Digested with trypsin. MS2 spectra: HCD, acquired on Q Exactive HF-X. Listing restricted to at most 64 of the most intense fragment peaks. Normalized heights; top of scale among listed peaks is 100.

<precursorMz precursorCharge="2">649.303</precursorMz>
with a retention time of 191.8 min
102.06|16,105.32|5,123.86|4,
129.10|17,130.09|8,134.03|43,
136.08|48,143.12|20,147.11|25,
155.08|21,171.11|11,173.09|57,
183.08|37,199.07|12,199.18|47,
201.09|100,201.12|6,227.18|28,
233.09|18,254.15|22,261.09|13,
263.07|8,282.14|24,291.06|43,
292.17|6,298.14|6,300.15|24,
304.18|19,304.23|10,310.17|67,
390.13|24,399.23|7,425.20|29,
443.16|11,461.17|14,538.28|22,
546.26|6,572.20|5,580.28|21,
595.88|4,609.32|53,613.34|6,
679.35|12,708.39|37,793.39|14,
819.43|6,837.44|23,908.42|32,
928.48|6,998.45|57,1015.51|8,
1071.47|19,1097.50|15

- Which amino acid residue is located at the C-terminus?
  K, that is, lysine.

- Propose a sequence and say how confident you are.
  EAVC[Carboxymethyl]EVALDYK 0.99

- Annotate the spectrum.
  147.11 [y1+]; 310.17 [y2+]; 425.20 [y3+]; 538.28 [y4+]; 609.32 [y5+]; 708.39 [y6+]; 837.44 [y7+]; 998.45 [y8+]; 201.09 [b2+]; 300.15 [b3+]; 461.17 [b4+]; 129.10 [y1-H2O+]; 130.09 [y1-NH3+]; 292.17 [y2-H2O+]; 819.43 [y7-H2O+]; 183.08 [b2-H2O+]; 282.14 [b3-H2O+]; 443.16 [b4-H2O+]; 572.20 [b5-H2O+]; 102.06 [a1+]; 173.09 [a2+]; 143.12 [AV-CO internal]; 171.11 [AV internal]; 233.09 [VC[Carboxymethyl]-CO internal]; 261.09 [VC[Carboxymethyl] internal]; 263.07 [C[Carboxymethyl]E-CO internal]; 291.06 [C[Carboxymethyl]E internal]; 390.13 [VC[Carboxymethyl]E internal]; 136.08 [Y immonium]

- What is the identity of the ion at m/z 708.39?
  m/z 708.39 is labelled y6+, which refers to the last 6 residues (VALDYK), charge 1+.

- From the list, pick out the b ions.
  b2, b3 and b4.

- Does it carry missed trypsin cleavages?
  No site was missed.